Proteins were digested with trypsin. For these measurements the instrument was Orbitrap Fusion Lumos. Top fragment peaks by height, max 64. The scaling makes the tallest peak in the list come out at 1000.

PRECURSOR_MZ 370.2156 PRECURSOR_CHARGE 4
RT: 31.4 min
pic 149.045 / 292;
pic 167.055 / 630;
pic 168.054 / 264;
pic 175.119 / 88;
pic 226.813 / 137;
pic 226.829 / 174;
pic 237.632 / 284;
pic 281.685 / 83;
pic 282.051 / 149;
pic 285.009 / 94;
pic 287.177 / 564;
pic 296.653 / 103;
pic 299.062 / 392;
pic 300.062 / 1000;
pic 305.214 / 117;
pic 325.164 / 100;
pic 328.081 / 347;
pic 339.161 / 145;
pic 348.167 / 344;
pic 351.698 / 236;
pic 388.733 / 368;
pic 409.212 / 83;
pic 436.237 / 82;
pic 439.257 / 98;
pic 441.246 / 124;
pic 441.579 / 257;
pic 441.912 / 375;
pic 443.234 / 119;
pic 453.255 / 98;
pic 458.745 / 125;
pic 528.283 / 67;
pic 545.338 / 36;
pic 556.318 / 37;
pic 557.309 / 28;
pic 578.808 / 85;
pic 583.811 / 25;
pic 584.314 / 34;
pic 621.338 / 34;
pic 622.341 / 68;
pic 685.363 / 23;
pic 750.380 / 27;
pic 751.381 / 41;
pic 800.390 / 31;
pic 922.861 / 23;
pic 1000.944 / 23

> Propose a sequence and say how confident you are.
{"[TMTpro]-TRVDELRER": "near certain, 99%"}

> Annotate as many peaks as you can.
175.12 y1, 281.69 b2^2+, 287.18 y4^2+, 305.21 tag ion, 351.70 y5^2+, 388.73 b4^2+, 409.21 y6^2+, 443.23 y3-NH3, 453.26 b5^2+, 458.75 y7^2+, 528.28 y8-NH3^2+, 545.34 b2-NH3, 556.32 y4-NH3, 685.36 y5-NH3, 800.39 y6-NH3

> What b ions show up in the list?
b2, b4 and b5.

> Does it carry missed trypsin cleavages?
The chain stayed uncut after R2 and R7, which makes 2.

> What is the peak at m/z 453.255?
Ion: b5^2+. m/z: 453.255. Corresponds to the first 5 residues (TRVDE), charge 2+.